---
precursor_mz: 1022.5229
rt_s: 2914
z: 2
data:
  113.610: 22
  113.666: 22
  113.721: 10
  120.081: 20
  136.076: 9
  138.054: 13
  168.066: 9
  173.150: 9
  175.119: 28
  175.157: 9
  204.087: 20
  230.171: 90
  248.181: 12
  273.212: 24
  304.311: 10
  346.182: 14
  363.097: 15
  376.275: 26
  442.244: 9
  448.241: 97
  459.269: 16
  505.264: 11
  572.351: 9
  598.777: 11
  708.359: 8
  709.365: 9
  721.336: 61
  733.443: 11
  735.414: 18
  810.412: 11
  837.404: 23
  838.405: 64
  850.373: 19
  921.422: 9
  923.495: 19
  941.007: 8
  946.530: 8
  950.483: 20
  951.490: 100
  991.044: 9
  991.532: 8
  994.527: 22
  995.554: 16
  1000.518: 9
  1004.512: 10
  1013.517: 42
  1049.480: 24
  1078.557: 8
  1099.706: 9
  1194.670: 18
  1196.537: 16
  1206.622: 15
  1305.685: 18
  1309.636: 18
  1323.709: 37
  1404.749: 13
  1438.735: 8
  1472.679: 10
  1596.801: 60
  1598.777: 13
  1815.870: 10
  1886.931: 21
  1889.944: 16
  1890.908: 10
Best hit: [TMT6plex]-W[Dioxidation]GTDEAQFIYILGNR
Match confidence: very likely, 90%
Formula: C90[13C]4H139N22[15N]O28; Calculated monoisotopic mass: 2043.0264 Da; Bonds covered: 13 of 14; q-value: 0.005; Order not fixed by the main ion series: G13-N14
Peak annotations: 120.081 -> immonium F, 136.076 -> immonium Y, 175.119 -> y1, 230.171 -> cleaved tag, 346.182 -> y3, 442.244 -> y4-17, 448.241 -> b1, 459.269 -> y4, 505.264 -> b2, 572.351 -> y5, 721.336 -> b4, 735.414 -> y6, 850.373 -> b5, 921.422 -> b6, 995.554 -> y8, 1013.517 -> parent-18^2+, 1049.480 -> b7, 1194.670 -> y10, 1196.537 -> b8, 1305.685 -> y11-18, 1309.636 -> b9, 1323.709 -> y11, 1438.735 -> y12, 1472.679 -> b10, 1596.801 -> y14

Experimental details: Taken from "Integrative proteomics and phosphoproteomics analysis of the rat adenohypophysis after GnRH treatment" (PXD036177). Sample source (organism): Rattus norvegicus. The sample: material: adenohypophysis; multiplexed conditions: negative control and GnRH (gonadorelin) treated. Proteins were digested with trypsin. Fragment spectra were generated by HCD and measured on Q Exactive HF.